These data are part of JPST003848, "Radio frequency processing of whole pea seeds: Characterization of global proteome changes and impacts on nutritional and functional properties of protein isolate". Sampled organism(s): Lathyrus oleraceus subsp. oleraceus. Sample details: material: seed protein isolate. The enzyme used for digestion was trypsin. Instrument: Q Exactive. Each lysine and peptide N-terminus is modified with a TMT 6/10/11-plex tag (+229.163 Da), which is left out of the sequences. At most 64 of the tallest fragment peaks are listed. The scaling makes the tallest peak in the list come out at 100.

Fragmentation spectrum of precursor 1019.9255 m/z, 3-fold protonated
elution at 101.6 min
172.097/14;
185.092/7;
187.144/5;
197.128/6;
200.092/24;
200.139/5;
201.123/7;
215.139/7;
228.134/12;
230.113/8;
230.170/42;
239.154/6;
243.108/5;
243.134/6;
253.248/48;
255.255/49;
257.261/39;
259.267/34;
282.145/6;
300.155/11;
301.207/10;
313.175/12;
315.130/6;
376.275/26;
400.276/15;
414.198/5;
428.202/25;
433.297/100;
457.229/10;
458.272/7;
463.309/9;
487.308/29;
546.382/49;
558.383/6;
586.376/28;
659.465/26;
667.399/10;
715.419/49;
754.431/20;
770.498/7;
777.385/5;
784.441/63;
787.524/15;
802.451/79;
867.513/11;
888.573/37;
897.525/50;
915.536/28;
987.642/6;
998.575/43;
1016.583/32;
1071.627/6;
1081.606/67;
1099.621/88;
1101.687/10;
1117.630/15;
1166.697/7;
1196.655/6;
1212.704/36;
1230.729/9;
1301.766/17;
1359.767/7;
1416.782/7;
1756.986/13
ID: AVSVESLTTIEGLNIAENVTQLIGK
Probability: 99%
Modifications: only the fixed ones
Intensity explained: 70%
Cleavages seen: 20 of 24
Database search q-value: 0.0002
Protein match: Cysteine synthase (KIW84_073094, A0A9D4VMZ2)
Location: 54-78
Taxon: Pisum sativum
Order not fixed by the main ion series: I10-E11, L13-I15, A16-E17
Explained peaks: 433.30 = y2, 1099.62 = b9-H2O, 802.45 = b6, 784.44 = b6-H2O, 897.53 = b7-H2O, 546.38 = y3, 715.42 = b5, 998.58 = b8-H2O, 230.17 = intact tag, 888.57 = y6, 1212.70 = b10-H2O, 1016.58 = b8, 487.31 = b3, 915.54 = b7, 586.38 = b4, 659.47 = y4, 376.28 = y1, 1301.77 = y10, 400.28 = b2, 1117.63 = b9, 787.52 = y5, 1756.99 = b15, 228.13 = int. LN, 300.16 = int. IEG, 301.21 = b1, 1101.69 = y8, 230.11 = int. TQ, 1416.78 = b12, 1359.77 = b11, 215.14 = int. LT, 201.12 = int. SL, 770.50 = y5-NH3, 315.13 = int. AEN, 243.13 = int. IE, 558.38 = a4, 987.64 = y7, 197.13 = int. LT-H2O, 282.15 = int. IEG-H2O, 200.14 = int. LN-CO, 187.14 = int. LT-CO, 414.20 = int. EGLN